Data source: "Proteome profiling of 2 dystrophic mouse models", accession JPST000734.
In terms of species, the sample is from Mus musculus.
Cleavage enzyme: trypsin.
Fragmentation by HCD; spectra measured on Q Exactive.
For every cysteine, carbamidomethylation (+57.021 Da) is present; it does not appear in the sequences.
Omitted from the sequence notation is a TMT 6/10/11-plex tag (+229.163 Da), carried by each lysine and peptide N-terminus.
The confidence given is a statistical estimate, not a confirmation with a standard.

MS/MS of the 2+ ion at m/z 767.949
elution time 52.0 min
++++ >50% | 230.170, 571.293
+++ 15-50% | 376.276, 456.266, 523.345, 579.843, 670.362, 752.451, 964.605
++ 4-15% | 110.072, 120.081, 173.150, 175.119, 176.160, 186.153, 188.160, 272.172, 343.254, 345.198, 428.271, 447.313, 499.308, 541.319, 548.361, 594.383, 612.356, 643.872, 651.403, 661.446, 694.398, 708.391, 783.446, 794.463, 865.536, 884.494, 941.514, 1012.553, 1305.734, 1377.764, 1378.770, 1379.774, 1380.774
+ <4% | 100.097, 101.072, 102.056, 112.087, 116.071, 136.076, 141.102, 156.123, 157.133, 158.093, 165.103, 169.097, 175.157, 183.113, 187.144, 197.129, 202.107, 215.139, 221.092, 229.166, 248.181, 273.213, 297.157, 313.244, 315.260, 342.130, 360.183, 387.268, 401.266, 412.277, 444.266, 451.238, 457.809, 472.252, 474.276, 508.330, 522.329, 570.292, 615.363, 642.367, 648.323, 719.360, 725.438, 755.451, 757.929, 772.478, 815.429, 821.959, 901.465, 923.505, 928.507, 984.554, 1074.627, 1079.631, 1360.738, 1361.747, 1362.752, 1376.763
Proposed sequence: PEDVITGAFK (almost certain, 99%)
Backbone bonds with an ion: 8 of 9; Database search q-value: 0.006; Observed mass: 1533.883 Da; Order taken from the database: P1-E2
What each peak is:
Imm-E: 102.056
Imm-F: 120.081
internal IT-CO: 187.144
internal IT-H2O: 197.129
internal IT: 215.139
tag ion: 230.170
y1: 376.276
a2: 428.271
b2: 456.266
y2: 523.345
b3: 571.293
y3: 594.383
a4: 642.367
y4: 651.403
b4: 670.362
y5: 752.451
a5: 755.451
b5: 783.446
y6: 865.536
b6: 884.494
b7-H2O: 923.505
b7: 941.514
y7: 964.605
a8: 984.554
b8: 1012.553
y8: 1079.631